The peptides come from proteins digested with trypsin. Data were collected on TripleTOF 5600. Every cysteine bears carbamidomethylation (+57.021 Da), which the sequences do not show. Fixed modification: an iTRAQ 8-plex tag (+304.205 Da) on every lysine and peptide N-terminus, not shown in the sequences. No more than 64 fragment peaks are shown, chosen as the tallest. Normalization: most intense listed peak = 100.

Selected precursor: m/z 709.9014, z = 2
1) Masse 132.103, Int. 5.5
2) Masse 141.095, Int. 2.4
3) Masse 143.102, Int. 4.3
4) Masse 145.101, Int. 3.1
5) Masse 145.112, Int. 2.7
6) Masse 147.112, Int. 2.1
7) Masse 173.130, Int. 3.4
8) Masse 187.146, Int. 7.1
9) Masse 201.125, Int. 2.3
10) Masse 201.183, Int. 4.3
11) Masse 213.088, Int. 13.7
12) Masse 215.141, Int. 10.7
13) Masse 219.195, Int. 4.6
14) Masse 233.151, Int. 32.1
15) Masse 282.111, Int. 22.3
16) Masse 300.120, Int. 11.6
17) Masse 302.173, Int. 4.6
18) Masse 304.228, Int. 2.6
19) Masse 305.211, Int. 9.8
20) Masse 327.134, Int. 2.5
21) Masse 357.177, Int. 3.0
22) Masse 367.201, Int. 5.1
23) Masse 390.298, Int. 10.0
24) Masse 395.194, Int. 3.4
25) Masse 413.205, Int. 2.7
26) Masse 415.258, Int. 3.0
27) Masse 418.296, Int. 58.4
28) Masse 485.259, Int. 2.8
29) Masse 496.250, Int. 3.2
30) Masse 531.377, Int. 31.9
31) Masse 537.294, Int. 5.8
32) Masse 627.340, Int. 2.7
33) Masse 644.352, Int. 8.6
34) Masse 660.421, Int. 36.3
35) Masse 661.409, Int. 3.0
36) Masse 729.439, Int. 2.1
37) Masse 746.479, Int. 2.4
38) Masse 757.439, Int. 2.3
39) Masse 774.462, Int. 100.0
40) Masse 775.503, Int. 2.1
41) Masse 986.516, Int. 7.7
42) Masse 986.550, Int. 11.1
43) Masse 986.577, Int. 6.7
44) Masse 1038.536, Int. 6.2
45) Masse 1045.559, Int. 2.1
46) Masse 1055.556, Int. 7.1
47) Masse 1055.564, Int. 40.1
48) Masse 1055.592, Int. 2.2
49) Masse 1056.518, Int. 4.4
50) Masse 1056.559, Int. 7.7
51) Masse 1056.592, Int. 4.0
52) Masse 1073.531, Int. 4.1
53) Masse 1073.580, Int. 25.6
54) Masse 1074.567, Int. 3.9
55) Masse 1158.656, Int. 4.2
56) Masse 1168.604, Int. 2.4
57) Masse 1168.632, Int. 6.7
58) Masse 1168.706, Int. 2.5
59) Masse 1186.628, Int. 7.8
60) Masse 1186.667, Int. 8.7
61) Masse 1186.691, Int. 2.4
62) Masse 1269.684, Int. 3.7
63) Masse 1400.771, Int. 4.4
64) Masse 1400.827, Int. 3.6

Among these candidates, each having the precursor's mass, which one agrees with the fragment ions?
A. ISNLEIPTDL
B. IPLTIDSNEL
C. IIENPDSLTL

C (IIENPDSLTL).

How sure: 99%
What each peak is: 132.103 (y1+) | 173.130 (int SL-CO) | 201.125 (int SL) | 213.088 (int PD) | 215.141 (y2-H2O+) | 233.151 (y2+) | 282.111 (int PDS-H2O) | 300.120 (int PDS) | 302.173 (int SLT) | 305.211 (tag ion) | 357.177 (int IEN) | 390.298 (a1+) | 413.205 (int PDSL) | 415.258 (y4-H2O+) | 418.296 (b1+) | 531.377 (b2+) | 627.340 (y6-H2O+) | 660.421 (b3+) | 757.439 (b4-NH3+) | 774.462 (b4+) | 986.550 (b6+) | 1055.564 (b7-H2O+) | 1056.559 (b7-NH3+) | 1073.580 (b7+) | 1168.632 (b8-H2O+) | 1186.667 (b8+) | 1269.684 (b9-H2O+)